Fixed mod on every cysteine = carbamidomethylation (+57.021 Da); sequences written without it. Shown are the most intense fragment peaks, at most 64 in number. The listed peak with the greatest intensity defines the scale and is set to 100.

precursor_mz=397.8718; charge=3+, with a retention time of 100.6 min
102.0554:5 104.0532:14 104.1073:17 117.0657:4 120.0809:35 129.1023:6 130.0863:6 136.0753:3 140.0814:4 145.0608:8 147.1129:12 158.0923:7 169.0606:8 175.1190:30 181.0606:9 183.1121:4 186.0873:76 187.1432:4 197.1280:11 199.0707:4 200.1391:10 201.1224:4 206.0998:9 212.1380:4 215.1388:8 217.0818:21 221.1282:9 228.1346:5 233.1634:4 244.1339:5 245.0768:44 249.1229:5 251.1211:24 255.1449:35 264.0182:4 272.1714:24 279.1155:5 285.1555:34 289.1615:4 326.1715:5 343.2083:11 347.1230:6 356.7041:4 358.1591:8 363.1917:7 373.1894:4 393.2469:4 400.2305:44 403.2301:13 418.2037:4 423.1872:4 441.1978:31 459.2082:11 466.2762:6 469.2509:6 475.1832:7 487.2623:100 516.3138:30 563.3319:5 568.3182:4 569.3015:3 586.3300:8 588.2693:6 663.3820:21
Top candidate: DEITFVSGAPR [0.99]
Modified residues: none; Molecular formula: C52H82N14O18; Monoisotopic mass: 1190.5932 Da; Backbone bonds with an ion: 9 of 10; From protein: Integrin alpha-6 (ITGA6, P23229); Position in protein: 311-321; Taxon: Homo sapiens; Observed mass: 1190.594 Da; Stretches of unproven order: D1-E2
Fragment annotation:
- 102.0554: immonium E
- 117.0657: int. SG-CO
- 120.0809: immonium F
- 145.0608: int. SG
- 158.0923: y1-NH3
- 175.1190: y1
- 187.1432: int. IT-CO
- 197.1280: int. IT-H2O
- 215.1388: int. IT
- 217.0818: a2
- 221.1282: int. TF-CO
- 244.1339: y5++
- 245.0768: b2
- 249.1229: int. TF
- 255.1449: y2-NH3
- 272.1714: y2
- 285.1555: y6-NH3++
- 343.2083: y3
- 358.1591: b3
- 400.2305: y4
- 441.1978: b4-H2O
- 459.2082: b4
- 469.2509: y5-H2O
- 487.2623: y5
- 568.3182: y6-H2O
- 569.3015: y6-NH3
- 586.3300: y6
- 588.2693: b5-H2O

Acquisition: The sample was sourced from Homo sapiens. Sample details: material: colorectal tissue, microdissected cells (FFPE); clinical group: adenoma. The protease used was trypsin. The fragmentation method was HCD.